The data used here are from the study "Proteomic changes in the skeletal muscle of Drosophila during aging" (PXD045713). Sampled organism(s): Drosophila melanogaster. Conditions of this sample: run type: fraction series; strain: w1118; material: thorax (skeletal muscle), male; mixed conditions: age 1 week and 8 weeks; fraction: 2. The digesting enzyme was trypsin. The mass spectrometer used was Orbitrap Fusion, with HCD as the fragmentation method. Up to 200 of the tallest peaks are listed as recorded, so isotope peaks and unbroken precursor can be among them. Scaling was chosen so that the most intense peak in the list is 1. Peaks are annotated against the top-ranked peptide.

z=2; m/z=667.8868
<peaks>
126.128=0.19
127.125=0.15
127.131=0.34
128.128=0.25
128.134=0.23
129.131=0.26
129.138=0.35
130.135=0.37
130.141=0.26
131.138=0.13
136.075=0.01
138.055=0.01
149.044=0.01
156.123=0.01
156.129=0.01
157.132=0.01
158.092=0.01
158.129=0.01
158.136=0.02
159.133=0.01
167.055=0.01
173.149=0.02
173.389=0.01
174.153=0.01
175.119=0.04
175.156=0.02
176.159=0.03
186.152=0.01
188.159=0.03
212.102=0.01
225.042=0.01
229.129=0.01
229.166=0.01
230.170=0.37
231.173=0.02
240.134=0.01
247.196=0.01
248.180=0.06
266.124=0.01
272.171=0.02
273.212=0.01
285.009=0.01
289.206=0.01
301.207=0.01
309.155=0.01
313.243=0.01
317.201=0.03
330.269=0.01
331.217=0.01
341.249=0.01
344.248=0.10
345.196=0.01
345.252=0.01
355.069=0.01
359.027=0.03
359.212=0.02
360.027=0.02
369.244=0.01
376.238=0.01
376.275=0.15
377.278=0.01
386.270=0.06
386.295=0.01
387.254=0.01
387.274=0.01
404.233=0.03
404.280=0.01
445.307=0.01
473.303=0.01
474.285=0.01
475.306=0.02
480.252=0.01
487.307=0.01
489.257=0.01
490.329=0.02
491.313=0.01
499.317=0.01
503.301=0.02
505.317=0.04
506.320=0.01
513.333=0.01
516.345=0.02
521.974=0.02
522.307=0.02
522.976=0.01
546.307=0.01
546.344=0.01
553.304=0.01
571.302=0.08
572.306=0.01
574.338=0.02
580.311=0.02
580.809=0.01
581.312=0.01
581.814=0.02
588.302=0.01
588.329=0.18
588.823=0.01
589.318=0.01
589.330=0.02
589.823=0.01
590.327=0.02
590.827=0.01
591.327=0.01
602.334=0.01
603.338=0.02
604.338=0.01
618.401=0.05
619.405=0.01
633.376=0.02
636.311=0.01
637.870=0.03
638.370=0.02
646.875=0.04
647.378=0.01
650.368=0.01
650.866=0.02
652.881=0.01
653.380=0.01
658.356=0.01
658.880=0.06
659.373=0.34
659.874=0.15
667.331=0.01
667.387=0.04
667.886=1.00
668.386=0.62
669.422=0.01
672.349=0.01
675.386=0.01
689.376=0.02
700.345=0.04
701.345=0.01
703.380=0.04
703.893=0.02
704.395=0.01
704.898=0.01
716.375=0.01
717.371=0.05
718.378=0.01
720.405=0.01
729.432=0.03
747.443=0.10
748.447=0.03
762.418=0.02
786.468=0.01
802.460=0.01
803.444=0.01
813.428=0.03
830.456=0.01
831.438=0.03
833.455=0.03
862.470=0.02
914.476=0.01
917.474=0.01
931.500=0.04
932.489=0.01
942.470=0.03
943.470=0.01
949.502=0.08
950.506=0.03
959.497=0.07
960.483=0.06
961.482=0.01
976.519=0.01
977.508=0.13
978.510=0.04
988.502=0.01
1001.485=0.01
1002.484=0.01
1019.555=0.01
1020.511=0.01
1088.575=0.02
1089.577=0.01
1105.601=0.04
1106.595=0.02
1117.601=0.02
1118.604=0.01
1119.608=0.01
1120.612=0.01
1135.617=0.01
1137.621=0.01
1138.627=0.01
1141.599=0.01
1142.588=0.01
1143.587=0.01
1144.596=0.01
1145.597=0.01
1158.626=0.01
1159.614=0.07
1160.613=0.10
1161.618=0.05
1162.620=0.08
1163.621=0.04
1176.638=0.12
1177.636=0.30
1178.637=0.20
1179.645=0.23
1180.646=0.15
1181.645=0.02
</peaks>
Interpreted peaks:
126.13 reporter ion
127.13 reporter ion
127.13 reporter ion
128.13 reporter ion
128.13 reporter ion
129.13 reporter ion
129.14 reporter ion
130.14 reporter ion
130.14 reporter ion
131.14 reporter ion
230.17 intact tag
231.17 intact tag M+1
376.28 y1
377.28 y1 M+1
386.27 b1
387.27 b1 M+1
445.31 a2
473.30 b2
480.25 b6^2
487.31 y2-18
505.32 y2
506.32 y2 M+1
571.30 b3-17
572.31 b3-17 M+1
588.33 b3
589.33 b3 M+1
618.40 y3
619.41 y3 M+1
658.88 prec-18^2
659.37 prec-17^2
659.87 prec-17^2 M+1
667.89 prec^2
668.39 prec^2 M+1
689.38 a4
700.35 b4-17
701.35 b4-17 M+1
717.37 b4
718.38 b4 M+1
729.43 y4-18
747.44 y4
748.45 y4 M+1
802.46 a5
813.43 b5-17
830.46 b5
862.47 y5
931.50 a6
942.47 b6-17
943.47 b6-17 M+1
949.50 y6
950.51 y6 M+1
959.50 b6
Top hit: [+229.1629]-RSDELEK[+229.1629] (confidence 99%)
PTMs: a TMT 6/10/11-plex tag on the N-terminus and a TMT 6/10/11-plex tag on K7; Elemental formula: C51[13C]8H101N13[15N]2O19; Precursor mass error: -1.3 ppm; Observed mass: 1333.759 Da; Stretches of unproven order: none